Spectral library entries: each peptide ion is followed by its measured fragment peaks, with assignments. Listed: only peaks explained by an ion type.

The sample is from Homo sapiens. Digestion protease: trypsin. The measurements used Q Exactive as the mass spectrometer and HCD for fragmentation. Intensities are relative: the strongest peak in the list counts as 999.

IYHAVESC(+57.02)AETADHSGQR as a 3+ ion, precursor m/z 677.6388
143.1175: 188 "int(AV-CO)"
171.1131: 229 "int(AV)"
173.0920: 89 "int(TA)"
175.1191: 346 "y1+"
181.1081: 197 "int(HA-CO)"
209.1040: 524 "int(HA)"
229.1177: 117 "int(VE)"
249.1602: 214 "a2+"
292.6494: 116 "y5++"
301.1302: 336 "int(YH)"
308.1734: 99 "int(HAV)"
350.1600: 153 "y6++"
360.2008: 192 "y3+"
372.1697: 136 "int(YHA)"
385.6846: 92 "y7++"
396.2045: 157 "b3-H2O+"
414.2139: 517 "b3+"
436.2028: 98 "y8++"
437.2165: 149 "int(HAVE)"
447.2317: 485 "y4+"
485.2514: 225 "b4+"
584.2897: 999 "y5+"
659.7675: 100 "y12++"
699.3196: 530 "y6+"
713.3741: 96 "b6+"
715.2906: 149 "y13-H2O++"
770.3610: 528 "y7+"
782.3778: 115 "b7-H2O+"
871.4011: 492 "y8+"
982.4312: 103 "y9-H2O+"
1000.4508: 344 "y9+"
1071.4905: 312 "y10+"
1231.5131: 188 "y11+"
Assignment confidence: near certain

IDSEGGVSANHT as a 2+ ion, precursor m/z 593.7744
84.0453: 40 "imm(E-H2O)"
86.0973: 999 "imm(L/I)"
102.0557: 68 "y1-H2O+"
110.0719: 245 "imm(H)"
175.0719: 30 "int(DS-CO)"
189.0872: 87 "int(SE-CO)"
199.0713: 34 "int(SE-H2O)"
201.1238: 203 "a2+"
203.0667: 42 "int(DS)"
217.0824: 79 "int(SE)"
229.1187: 269 "b2+"
239.1154: 112 "y2-H2O+"
252.1106: 71 "int(NH)"
257.1250: 184 "y2+"
298.1406: 63 "b3-H2O+"
316.1509: 42 "b3+"
353.1554: 42 "y3-H2O+"
354.1401: 34 "y3-NH3+"
371.1670: 78 "y3+"
410.1794: 35 "int(SANH)"
442.2043: 47 "y4+"
511.2276: 50 "y5-H2O+"
512.2128: 41 "y5-NH3+"
529.2383: 133 "y5+"
628.3048: 25 "y6+"
685.3337: 32 "y7+"
724.3373: 29 "y8-H2O+"
725.3256: 47 "y8-NH3+"
742.3483: 130 "y8+"
958.4285: 38 "y10+"
Assignment confidence: near certain